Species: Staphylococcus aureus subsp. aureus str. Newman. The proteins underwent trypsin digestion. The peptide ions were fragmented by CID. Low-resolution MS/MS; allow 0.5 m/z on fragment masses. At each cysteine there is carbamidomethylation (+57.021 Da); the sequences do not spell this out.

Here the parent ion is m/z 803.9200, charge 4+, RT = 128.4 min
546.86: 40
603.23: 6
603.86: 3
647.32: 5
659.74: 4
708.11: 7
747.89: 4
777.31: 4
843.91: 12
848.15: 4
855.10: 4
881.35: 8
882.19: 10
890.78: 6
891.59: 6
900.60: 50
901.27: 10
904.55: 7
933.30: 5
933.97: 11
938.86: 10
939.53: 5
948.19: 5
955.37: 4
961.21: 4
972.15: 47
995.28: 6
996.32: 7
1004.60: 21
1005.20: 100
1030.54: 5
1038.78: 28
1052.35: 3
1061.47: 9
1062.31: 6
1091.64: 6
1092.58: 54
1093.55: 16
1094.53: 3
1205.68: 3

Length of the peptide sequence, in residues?
The peptide has 30 residues.

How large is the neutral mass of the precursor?
From (m/z − 1.00728) × 4 we get 3211.651 Da.

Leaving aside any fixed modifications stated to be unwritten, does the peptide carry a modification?
Yep: a heavy SILAC label on K11 and a heavy SILAC label on R30.

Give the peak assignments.
1092.58 → y10
900.60 → y25^3+
972.15 → y27^3+
1038.78 → y29^3+
1093.55 → y10 13C
843.91 → y23^3+
933.97 → y26^3+
1061.47 → y19^2+ or b20^2+
881.35 → y7
1091.64 → b11
948.19 → b18^2+
647.32 → y5
1205.68 → y11

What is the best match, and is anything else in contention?
  VTVDVGIAEAK(+8)PEDYDALLIPGGFSPDHLR(+10) (almost certain)

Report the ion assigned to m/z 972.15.
Identity of m/z 972.15: y27^3+ - the last 27 residues (DVGIAEAKPEDYDALLIPGGFSPDHLR), charge 3+.